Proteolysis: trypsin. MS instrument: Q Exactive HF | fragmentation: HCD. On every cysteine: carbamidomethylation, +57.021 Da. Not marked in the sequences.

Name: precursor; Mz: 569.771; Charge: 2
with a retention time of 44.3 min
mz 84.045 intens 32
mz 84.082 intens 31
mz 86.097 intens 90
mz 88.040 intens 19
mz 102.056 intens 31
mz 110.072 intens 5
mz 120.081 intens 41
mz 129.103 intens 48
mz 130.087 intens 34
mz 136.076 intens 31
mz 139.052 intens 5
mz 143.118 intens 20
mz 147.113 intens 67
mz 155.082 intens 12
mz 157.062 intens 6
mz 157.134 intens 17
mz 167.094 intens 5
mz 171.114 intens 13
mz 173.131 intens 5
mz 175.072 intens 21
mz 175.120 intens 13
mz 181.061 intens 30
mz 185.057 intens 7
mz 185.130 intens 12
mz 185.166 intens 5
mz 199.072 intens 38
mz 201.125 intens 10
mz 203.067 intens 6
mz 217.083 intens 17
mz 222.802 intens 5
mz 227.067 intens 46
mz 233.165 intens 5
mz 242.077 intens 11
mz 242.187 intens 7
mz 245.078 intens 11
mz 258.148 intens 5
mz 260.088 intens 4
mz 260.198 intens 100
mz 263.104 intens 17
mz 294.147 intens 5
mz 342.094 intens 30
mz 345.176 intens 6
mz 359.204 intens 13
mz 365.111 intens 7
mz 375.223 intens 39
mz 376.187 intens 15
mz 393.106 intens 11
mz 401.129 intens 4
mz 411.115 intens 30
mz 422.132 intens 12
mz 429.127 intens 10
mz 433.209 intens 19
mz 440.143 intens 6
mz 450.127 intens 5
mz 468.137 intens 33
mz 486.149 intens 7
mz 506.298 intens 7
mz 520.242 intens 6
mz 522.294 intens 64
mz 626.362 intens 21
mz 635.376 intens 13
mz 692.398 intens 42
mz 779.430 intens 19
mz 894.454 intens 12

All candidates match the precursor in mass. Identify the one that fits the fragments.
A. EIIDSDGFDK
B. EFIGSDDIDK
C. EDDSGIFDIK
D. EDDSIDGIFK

Candidate C. Matched b and y ions by option: 1 for A, 2 for B, 9 for C and 5 for D.

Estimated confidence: 0.99
Explained peaks: {"147.11": "y1", "260.20": "y2", "375.22": "y3", "522.29": "y4", "635.38": "y5", "692.40": "y6", "779.43": "y7", "894.45": "y8", "245.08": "b2", "129.10": "y1-H2O", "130.09": "y1-NH3", "242.19": "y2-H2O", "227.07": "b2-H2O", "342.09": "b3-H2O", "429.13": "b4-H2O", "486.15": "b5-H2O", "102.06": "a1", "217.08": "a2", "143.12": "internal GI-CO", "171.11": "internal GI", "175.07": "internal DS-CO", "185.06": "internal DS-H2O", "203.07": "internal DS", "242.08": "internal DSG-H2O", "260.09": "internal DSG", "263.10": "internal FD", "376.19": "internal IFD", "433.21": "internal GIFD", "84.05": "Imm-E-H2O", "84.08": "Imm-K-NH3", "86.10": "Imm-L/I", "88.04": "Imm-D", "120.08": "Imm-F"}